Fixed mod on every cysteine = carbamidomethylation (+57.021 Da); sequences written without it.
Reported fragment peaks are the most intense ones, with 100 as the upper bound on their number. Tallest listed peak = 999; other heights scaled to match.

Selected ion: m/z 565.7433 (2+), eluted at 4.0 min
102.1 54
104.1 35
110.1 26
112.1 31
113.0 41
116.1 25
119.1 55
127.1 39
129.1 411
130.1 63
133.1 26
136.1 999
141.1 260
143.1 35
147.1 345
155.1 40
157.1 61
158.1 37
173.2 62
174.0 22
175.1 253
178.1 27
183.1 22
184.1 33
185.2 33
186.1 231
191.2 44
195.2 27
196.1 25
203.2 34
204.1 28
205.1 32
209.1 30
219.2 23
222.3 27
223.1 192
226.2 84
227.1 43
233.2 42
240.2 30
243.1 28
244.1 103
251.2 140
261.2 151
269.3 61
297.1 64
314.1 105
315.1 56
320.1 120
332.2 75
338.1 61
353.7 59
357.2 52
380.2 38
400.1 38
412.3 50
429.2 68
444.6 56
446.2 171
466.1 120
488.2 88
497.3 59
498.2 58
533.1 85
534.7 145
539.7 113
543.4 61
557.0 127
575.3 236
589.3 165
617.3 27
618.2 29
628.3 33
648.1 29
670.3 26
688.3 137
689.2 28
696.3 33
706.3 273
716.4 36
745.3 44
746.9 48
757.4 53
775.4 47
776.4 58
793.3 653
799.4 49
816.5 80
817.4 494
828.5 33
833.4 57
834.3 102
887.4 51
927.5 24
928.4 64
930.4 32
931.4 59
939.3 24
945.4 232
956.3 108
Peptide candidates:
  SSYSMENANK | 99%
Modifications: none
Share of listed intensity explained: 47%
Bonds covered: 7 of 9
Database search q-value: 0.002
Measured neutral mass: 1129.472 Da
Fragment annotation: 129.1 = y1-18 | 136.1 = immonium Y | 147.1 = y1 or a2 | 157.1 = b2-18 | 175.1 = b2 | 243.1 = y2-18 | 244.1 = y2-17 | 261.2 = y2 | 314.1 = y3-18 | 320.1 = b3-18 | 332.2 = y3 | 338.1 = b3 | 446.2 = y4 | 557.0 = p-18^2+ | 575.3 = y5 | 688.3 = y6-18 | 706.3 = y6 | 775.4 = y7-18 | 793.3 = y7 | 939.3 = y8-17 | 956.3 = y8

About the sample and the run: Cleavage enzyme: trypsin. The instrument in this experiment was Orbitrap Fusion Lumos. MS2 resolution: low (0.5 m/z tolerance).